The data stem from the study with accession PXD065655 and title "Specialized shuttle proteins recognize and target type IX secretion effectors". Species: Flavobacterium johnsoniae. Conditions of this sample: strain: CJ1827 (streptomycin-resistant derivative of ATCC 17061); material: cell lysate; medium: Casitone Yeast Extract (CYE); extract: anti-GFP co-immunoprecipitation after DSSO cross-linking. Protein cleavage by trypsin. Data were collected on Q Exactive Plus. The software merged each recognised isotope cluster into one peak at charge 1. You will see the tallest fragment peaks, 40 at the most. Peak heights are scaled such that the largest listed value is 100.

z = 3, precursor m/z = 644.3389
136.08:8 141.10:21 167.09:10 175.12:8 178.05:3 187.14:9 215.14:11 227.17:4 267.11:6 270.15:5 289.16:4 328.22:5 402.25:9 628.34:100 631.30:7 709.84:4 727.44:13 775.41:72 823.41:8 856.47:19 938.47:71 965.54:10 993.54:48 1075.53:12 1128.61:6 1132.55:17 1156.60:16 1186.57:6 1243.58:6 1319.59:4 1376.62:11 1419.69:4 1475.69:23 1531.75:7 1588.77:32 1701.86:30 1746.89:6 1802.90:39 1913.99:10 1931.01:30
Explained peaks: none made
Top hit: not identified